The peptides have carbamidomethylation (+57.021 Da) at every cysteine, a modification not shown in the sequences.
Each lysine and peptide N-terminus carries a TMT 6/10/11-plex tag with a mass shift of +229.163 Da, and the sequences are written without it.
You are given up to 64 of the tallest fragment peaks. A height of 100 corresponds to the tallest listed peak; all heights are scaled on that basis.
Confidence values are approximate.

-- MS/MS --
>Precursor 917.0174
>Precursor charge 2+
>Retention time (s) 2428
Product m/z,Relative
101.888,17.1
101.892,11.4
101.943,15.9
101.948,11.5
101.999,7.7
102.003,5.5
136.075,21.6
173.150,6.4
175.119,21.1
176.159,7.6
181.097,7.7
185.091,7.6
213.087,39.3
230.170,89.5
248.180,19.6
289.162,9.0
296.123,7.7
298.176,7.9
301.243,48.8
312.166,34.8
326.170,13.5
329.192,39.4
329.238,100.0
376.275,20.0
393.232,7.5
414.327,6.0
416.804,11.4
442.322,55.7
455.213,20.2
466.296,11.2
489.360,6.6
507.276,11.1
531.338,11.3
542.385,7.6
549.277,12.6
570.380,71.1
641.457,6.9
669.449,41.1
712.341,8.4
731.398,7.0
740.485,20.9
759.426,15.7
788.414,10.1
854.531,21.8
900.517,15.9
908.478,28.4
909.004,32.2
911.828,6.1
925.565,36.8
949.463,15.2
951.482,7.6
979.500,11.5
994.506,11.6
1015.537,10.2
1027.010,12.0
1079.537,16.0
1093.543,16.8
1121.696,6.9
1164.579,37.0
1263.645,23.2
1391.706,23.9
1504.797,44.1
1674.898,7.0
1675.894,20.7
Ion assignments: 175.119 y(1)+, 329.192 y(3)+, 549.277 y(5)+, 712.341 y(6)+, 979.500 y(9)+, 1093.543 y(10)+, 1164.579 y(11)+, 1263.645 y(12)+, 1391.706 y(13)+, 1504.797 y(14)+, 329.238 b(1)+, 442.322 b(2)+, 570.380 b(3)+, 669.449 b(4)+, 740.485 b(5)+, 854.531 b(6)+, 925.565 b(7)+, 1121.696 b(9)+, 312.166 y(3)-NH3+, 301.243 a(1)+, 414.327 a(2)+, 542.385 a(3)+, 641.457 a(4)+, 136.075 imm. Y, 230.170 intact tag
Top candidate: VLQVANAPVYGYPGR, probability 99%
Formula: C82[13C]4H134N21[15N]O22 | Precursor error: +3.0 ppm | Intensity explained: 61% | Bond coverage: 11 of 14 | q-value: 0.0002 | Observed mass: 1832.020 Da | Residues the ladder does not order: P8-V9, G11-Y12, P13-G14

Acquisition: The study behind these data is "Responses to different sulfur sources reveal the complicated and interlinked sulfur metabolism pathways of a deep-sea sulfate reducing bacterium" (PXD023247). The sample was taken from Oceanidesulfovibrio marinus. Sample details: run type: fraction series; strain: CS1; material: cells. Protease for the digest: trypsin. Setup: Q Exactive Plus, HCD.